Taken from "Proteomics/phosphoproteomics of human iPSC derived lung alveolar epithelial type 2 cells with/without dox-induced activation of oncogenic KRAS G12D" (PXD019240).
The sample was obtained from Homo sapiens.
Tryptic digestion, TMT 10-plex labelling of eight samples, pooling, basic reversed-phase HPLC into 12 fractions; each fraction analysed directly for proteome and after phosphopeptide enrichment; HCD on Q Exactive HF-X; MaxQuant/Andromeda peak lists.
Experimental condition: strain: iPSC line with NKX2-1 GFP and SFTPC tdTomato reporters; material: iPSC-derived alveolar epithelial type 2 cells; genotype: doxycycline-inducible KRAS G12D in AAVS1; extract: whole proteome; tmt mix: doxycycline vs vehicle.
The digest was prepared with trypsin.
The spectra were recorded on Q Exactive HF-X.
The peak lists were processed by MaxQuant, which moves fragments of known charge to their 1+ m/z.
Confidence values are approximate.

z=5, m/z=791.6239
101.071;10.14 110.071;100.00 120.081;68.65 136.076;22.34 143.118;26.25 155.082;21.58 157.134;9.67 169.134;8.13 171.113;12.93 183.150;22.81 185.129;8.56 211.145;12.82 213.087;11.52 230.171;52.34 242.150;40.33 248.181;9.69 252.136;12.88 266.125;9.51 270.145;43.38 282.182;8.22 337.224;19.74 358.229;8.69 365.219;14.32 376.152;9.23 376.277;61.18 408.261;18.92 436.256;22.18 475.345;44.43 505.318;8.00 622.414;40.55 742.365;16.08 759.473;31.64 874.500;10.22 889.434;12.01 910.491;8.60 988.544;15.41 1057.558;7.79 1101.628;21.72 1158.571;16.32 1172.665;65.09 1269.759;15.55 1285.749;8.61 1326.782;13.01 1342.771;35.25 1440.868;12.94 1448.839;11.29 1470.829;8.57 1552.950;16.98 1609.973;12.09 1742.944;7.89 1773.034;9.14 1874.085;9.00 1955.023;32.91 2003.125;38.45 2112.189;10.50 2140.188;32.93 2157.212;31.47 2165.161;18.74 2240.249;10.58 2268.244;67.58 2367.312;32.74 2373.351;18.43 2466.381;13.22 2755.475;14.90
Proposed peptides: {"[Acetyl]-AGVFPYRGPGNPVPGPLAPLPDYMSEEK[TMT6plex]LQEK[TMT6plex]": "90%"}
Modified residues: acetylation on the N-terminus, a TMT 6/10/11-plex tag on K28 and a TMT 6/10/11-plex tag on K32; Chemical formula: C176[13C]8H283N41[15N]2O51S; Calculated monoisotopic mass: 3953.0803 Da; Precursor error: +0.7 ppm; Intensity explained: 32%; Bond coverage: 8 of 31; Species: Homo sapiens
Fragment ions:
101.071;10.14(imm. Q) 110.071;100.00(none) 120.081;68.65(imm. F) 136.076;22.34(imm. Y) 143.118;26.25(none) 155.082;21.58(none) 157.134;9.67(none) 169.134;8.13(none) 171.113;12.93(none) 183.150;22.81(none) 185.129;8.56(none) 211.145;12.82(none) 213.087;11.52(none) 230.171;52.34(tag ion) 242.150;40.33(a_3) 248.181;9.69(none) 252.136;12.88(b_3-H2O) 266.125;9.51(none) 270.145;43.38(b_3) 282.182;8.22(internal PLA) 337.224;19.74(none) 358.229;8.69(none) 365.219;14.32(y_4-NH3 2+) 376.152;9.23(internal PDY) 376.277;61.18(y_1) 408.261;18.92(none) 436.256;22.18(internal PGPLA) 475.345;44.43(none) 505.318;8.00(y_2) 622.414;40.55(none) 742.365;16.08(none) 759.473;31.64(none) 874.500;10.22(none) 889.434;12.01(none) 910.491;8.60(none) 988.544;15.41(none) 1057.558;7.79(none) 1101.628;21.72(none) 1158.571;16.32(b_11) 1172.665;65.09(none) 1269.759;15.55(none) 1285.749;8.61(none) 1326.782;13.01(none) 1342.771;35.25(none) 1440.868;12.94(none) 1448.839;11.29(y_8) 1470.829;8.57(none) 1552.950;16.98(none) 1609.973;12.09(none) 1742.944;7.89(y_10) 1773.034;9.14(none) 1874.085;9.00(none) 1955.023;32.91(y_12) 2003.125;38.45(none) 2112.189;10.50(none) 2140.188;32.93(none) 2157.212;31.47(none) 2165.161;18.74(y_14) 2240.249;10.58(none) 2268.244;67.58(none) 2367.312;32.74(none) 2373.351;18.43(none) 2466.381;13.22(none) 2755.475;14.90(none)